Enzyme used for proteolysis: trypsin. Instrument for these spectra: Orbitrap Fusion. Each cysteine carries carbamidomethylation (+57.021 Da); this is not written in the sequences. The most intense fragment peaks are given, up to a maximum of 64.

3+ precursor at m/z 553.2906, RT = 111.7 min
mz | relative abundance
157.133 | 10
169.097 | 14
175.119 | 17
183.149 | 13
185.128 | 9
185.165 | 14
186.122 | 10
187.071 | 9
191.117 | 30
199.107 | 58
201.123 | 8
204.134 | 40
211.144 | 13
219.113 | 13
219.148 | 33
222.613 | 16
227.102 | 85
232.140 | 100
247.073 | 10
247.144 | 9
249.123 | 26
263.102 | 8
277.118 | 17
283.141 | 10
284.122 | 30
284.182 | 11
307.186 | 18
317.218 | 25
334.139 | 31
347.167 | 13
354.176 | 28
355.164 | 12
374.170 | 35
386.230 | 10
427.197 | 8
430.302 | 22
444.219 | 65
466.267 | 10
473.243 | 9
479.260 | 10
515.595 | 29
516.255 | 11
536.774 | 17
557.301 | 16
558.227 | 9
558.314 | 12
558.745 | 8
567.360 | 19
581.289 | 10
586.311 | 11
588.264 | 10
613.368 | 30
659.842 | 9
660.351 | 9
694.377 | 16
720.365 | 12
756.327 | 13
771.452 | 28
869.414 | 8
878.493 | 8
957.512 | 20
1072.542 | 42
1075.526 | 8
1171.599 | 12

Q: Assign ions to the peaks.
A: 204.13 y2; 317.22 y3; 430.30 y4; 567.36 y5; 284.18 y5++; 771.45 y7; 386.23 y7++; 957.51 y9; 479.26 y9++; 1072.54 y10; 536.77 y10++; 1171.60 y11; 586.31 y11++; 659.84 y12++; 515.60 y14+++; 211.14 b2; 186.12 y2-H2O; 183.15 a2; 334.14 internal EGF; 374.17 internal PEF; 588.26 internal PEFVD

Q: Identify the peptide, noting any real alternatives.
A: IPEFVDGEGFHLLGK 99%
Probable second peptide in the scan: VIAIEAGQAIIDVGYK/3 at m/z 553.98, with 466.27 y4; 581.29 y5; 694.38 y6; 878.49 y8